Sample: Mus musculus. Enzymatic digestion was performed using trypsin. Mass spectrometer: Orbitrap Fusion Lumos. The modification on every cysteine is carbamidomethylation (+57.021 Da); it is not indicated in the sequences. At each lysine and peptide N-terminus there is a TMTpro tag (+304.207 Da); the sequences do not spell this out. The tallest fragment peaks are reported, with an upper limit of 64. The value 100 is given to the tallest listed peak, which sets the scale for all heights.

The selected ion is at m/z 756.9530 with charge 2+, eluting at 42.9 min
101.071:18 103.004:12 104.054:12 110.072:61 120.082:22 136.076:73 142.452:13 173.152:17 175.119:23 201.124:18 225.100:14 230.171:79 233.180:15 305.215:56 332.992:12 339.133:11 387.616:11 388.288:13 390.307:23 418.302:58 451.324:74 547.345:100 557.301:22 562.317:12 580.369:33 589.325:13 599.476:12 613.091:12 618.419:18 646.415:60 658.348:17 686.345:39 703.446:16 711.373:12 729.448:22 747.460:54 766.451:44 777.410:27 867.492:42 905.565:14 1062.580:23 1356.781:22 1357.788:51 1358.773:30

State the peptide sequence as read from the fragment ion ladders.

The precursor is at m/z 756.9530, its charge is 2+, and its neutral mass is 1511.891 Da.

With water plus a proton (19.018) as the starting point, the y ladder from the C-terminus reads:
y1 451.324: +432.306 = K(+304.21)
y2 580.369: +129.045 = E
y3 766.451: +186.082 = W
y4 867.492: +101.041 = T
Last y ion to whole peptide (MH+): 645.41 = a gap (residues unknown)

The b-ion series, read from the N-terminus, with a start of 1.007 (one proton):
b1 418.302: +417.295 = L/I with the terminal +304.21
b2 547.345: +129.043 = E
b3 646.415: +99.070 = V
b4 747.460: +101.045 = T
b6 1062.580: +315.120 = a gap, perhaps E + W
Gap between the last b ion and the whole peptide (MH+, less water): 432.31 = K(+304.21)

Answer: the peptide is LEVTWEK, with calculated mass 1511.884 Da. Note that the steps do not separate L from I.

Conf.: high, 99%
Ions assigned:
  201.124 internal VT
  305.215 whole tag
  390.307 a1
  418.302 b1
  451.324 y1
  547.345 b2
  580.369 y2
  618.419 a3
  646.415 b3
  729.448 b4-H2O
  747.460 b4
  766.451 y3
  867.492 y4
  1062.580 b6